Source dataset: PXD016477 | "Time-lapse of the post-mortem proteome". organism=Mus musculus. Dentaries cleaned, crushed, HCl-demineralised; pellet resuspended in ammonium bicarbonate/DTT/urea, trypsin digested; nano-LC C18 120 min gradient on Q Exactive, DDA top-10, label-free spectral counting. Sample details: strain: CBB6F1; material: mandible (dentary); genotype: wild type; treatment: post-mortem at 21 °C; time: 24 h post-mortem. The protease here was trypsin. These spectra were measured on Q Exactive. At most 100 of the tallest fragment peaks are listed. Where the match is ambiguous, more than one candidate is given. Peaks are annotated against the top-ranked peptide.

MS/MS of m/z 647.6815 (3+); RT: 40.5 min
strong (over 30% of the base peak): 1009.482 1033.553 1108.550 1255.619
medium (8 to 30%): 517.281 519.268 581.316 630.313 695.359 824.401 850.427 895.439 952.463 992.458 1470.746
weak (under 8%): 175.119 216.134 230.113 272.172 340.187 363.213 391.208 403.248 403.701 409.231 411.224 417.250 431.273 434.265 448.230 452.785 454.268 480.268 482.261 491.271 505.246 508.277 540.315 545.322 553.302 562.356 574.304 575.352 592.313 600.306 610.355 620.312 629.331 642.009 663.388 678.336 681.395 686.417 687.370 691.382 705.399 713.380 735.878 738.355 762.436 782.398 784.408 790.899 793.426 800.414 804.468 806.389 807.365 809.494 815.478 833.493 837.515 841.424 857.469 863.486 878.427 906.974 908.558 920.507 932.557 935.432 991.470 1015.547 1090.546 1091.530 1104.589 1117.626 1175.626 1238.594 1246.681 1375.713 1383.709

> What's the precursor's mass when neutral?
Neutral mass = 3 × (m/z − 1.00728) = 1940.023 Da.

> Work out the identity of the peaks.
175.119: y1+ +R
272.172: y2+ +P
409.231: y3+ +H
480.268: y4+ +A
581.316: y5+ +T
695.359: y6+ +N
824.401: y7+ +E
895.439: y8+ +A
952.463: y9+ +G
1009.482: y10+ +G
505.246: y10++
1108.550: y11+ +V
1255.619: y12+ +F
1383.709: y13+ +K
1470.746: y14+ +S
735.878: y14++
850.427: y16++ +TQ
906.974: y17++ +L
686.417: b6+
833.493: b7+ +F
417.250: b7++
932.557: b8+ +V
1246.681: b12+
678.336: y6-NH3+
806.389: y7-H2O+
403.701: y7-H2O++
935.432: y9-NH3+
991.470: y10-H2O+
992.458: y10-NH3+
1090.546: y11-H2O+
1091.530: y11-NH3+
1238.594: y12-NH3+
790.899: y15-H2O++
841.424: y16-H2O++
454.268: b4-NH3+
540.315: b5-H2O+
815.478: b7-H2O+
642.009: prec-NH3+++
216.134: int(SK)
230.113: int(TQ)

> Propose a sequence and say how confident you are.
1. KLTQSKFVGGAENTAHPR	confident, 99%

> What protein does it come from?
Insulin-like growth factor-binding protein 5 (Igfbp5, Q07079), residues 158 to 175.

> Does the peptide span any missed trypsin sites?
Count: 2. Location: after K1 and K6.

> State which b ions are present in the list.
b6, b7, b8 and b12.

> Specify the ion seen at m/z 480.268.
The m/z 480.268 peak is y4+, meaning the last 4 residues (AHPR), charge 1+.